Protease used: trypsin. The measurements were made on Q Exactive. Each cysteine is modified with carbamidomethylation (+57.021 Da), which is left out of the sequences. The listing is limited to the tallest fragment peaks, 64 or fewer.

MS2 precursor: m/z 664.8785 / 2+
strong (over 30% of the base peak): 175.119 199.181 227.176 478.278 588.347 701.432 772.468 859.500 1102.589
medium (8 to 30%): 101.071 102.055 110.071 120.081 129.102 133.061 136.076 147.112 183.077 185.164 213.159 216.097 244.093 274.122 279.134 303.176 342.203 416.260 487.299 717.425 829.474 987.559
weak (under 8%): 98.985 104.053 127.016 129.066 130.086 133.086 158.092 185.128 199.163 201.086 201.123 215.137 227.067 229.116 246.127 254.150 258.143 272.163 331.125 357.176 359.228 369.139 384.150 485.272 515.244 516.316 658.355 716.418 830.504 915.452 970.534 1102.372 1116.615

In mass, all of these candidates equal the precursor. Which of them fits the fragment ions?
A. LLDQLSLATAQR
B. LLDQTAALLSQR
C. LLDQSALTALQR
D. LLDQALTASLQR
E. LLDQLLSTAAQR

C, sequence LLDQSALTALQR. Count the b and y ions that match: 7 for A, 7 for B, 12 for C, 8 for D and 7 for E.

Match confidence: 0.99
Matched peaks: 175.119 (y1) | 303.176 (y2) | 416.260 (y3) | 487.299 (y4) | 588.347 (y5) | 701.432 (y6) | 772.468 (y7) | 859.500 (y8) | 987.559 (y9) | 1102.589 (y10) | 227.176 (b2) | 342.203 (b3) | 158.092 (y1-NH3) | 970.534 (y9-NH3) | 199.181 (a2) | 185.128 (internal AL) | 201.123 (internal LD-CO) | 216.097 (internal QS) | 229.116 (internal LD) | 244.093 (internal DQ) | 254.150 (internal SAL-H2O) | 272.163 (internal SAL) | 331.125 (internal DQS) | 357.176 (internal LDQ) | 101.071 (imm(Q))